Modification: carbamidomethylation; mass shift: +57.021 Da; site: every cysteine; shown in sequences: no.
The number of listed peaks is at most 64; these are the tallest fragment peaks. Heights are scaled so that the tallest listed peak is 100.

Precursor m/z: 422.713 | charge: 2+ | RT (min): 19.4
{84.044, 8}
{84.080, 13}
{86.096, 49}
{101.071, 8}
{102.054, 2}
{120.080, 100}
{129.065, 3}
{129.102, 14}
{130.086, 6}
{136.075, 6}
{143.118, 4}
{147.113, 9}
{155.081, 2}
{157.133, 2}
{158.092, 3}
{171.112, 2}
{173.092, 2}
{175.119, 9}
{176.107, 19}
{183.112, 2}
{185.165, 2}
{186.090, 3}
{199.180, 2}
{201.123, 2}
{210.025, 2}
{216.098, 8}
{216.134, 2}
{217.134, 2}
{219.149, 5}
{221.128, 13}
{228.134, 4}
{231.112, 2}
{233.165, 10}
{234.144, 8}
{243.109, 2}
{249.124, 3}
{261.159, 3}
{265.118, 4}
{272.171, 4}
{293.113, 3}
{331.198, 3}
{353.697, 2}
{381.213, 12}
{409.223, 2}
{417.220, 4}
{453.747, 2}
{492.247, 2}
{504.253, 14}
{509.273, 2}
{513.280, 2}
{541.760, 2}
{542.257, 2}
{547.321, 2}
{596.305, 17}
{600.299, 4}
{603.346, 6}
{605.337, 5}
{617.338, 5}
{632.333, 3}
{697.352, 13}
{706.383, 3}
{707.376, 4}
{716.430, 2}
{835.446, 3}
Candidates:
1) FTSQFSK (0.99)
PTMs: none
Theoretical neutral mass: 843.4127 Da
Matched intensity: 51%
Bond coverage: 6 of 6
Taxon: Pisum sativum
Residues whose order the peaks leave open: none
Ions assigned: 147.113 [y1] | 234.144 [y2] | 381.213 [y3] | 509.273 [y4] | 596.305 [y5] | 697.352 [y6] | 249.124 [b2] | 129.102 [y1-H2O] | 130.086 [y1-NH3] | 216.134 [y2-H2O] | 492.247 [y4-NH3] | 231.112 [b2-H2O] | 221.128 [a2] | 216.098 [int(SQ)] | 84.044 [immonium Q-NH3] | 84.080 [immonium K-NH3] | 101.071 [immonium Q] | 120.080 [immonium F]

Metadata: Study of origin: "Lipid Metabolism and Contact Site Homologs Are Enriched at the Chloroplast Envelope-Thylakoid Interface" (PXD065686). The sample under study is from Lathyrus oleraceus. The protease used was trypsin. Note that the instrument was Orbitrap Eclipse.